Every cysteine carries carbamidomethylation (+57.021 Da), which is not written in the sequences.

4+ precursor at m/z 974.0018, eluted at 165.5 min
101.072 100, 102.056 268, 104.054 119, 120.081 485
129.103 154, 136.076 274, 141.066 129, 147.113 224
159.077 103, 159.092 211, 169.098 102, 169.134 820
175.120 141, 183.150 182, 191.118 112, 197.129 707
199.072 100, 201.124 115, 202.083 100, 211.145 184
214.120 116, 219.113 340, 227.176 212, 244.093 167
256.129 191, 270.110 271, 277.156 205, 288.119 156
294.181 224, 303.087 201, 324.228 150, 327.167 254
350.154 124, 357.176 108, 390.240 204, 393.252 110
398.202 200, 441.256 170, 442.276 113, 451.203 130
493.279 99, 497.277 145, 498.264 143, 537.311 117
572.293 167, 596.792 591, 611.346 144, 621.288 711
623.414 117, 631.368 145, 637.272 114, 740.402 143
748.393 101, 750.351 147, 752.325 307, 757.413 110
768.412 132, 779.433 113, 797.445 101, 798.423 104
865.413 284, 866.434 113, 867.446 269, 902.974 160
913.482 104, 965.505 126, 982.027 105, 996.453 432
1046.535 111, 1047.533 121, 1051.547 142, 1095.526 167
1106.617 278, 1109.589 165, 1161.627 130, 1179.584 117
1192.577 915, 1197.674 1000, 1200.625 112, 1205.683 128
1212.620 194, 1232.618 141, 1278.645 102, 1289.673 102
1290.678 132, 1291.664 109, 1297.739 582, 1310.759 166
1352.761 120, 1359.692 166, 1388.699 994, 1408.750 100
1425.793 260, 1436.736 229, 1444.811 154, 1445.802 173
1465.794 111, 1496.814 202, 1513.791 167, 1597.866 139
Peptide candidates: {"ASEPILSVLMWGVNHTINELSNVPVPVMLMPDDFK": 0.99}
Mods: none | Formula: C176H278N42O51S3 | Calculated monoisotopic mass: 3891.9613 Da | Precursor error: +4.3 ppm | Backbone bonds with an ion: 16 of 34 | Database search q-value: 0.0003 | Protein's organism: Homo sapiens | Observed mass: 3891.978 Da | Residues whose order the peaks leave open: A1-S2, P4-I5, S7-V8, L9-E19, L20-V23, P31-D33
Assigned peaks: y1 = 147.113 | y2 = 294.181 | y5 = 621.288 | y6 = 752.325 | y7 = 865.413 | y8 = 996.453 | y9 = 1095.526 | y10 = 1192.577 | y10++ = 596.792 | y11 = 1291.664 | y12 = 1388.699 | b2 = 159.077 | b3 = 288.119 | b5 = 498.264 | b6 = 611.346 | b8 = 797.445 | b19++ = 1046.535 | y1-H2O = 129.103 | y2-NH3 = 277.156 | b2-H2O = 141.066 | b3-H2O = 270.110 | b8-H2O = 779.433 | internal-PIL = 324.228 | internal-INE = 357.176 | internal-VPVP = 393.252 | internal-SNVP = 398.202 | internal-PVML = 441.256 | internal-PVMLM = 572.293 | internal-PILSVL = 623.414 | E immonium = 102.056 | M immonium = 104.054 | F immonium = 120.081 | W immonium = 159.092

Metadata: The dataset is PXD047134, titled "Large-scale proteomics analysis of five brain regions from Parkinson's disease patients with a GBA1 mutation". Sample source (organism): Homo sapiens. Recorded for this sample: material: brain tissue; clinical group: idiopathic Parkinson's disease. enzyme=trypsin. Run on Q Exactive HF, fragmented with HCD.